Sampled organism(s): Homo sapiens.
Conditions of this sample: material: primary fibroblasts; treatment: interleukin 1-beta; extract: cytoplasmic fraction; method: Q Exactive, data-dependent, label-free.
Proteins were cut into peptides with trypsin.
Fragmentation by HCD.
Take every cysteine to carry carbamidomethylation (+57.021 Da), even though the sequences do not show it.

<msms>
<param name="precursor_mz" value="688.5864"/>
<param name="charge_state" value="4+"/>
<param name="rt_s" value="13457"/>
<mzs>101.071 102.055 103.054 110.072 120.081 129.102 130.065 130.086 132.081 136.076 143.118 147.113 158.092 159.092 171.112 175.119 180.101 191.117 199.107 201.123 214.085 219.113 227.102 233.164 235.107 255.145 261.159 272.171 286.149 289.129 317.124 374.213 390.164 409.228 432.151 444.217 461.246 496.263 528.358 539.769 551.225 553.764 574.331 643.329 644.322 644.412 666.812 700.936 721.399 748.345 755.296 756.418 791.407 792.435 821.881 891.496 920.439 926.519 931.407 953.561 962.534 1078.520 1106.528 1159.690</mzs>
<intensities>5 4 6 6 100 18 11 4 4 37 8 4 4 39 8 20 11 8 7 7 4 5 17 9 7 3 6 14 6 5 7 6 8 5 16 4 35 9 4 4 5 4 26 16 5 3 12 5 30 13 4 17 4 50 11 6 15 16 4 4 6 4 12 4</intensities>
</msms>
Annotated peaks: y(1) (175.12), y(3) (374.21), y(4) (461.25), y(5) (574.33), y(6) (721.40), y(7) (792.44), y(8) (891.50), y(9) (962.53), b(6) (791.41), b(7) (920.44), b(8) (1106.53), b(8)²⁺ (553.76), b(10)²⁺ (666.81), b(11)²⁺ (748.35), b(12)²⁺ (821.88), y(1)-NH3 (158.09), y(2)-NH3 (286.15), y(4)-NH3 (444.22), int AV-CO (143.12), int AV (171.11), int AF-CO (191.12), int PE-CO (199.11), int LS (201.12), int AF (219.11), int PE (227.10), int FL-CO (233.16), int FL (261.16), int PEY (390.16), imm Q (101.07), imm E (102.06), imm F (120.08), imm Y (136.08), imm W (159.09)
Putative peptide: KRDDYLEWPEYFM[Oxidation]AVAFLSAQR (99%)
PTMs: oxidation on M13 | Elemental formula: C127H183N31O36S | Precursor mass error: +0.1 ppm | Explained intensity: 70% | Cleavages seen: 14 of 21 | From protein: Deoxycytidylate deaminase (DCTD, P32321) | Stretches of unproven order: K1-L6, P9-E10, A20-Q21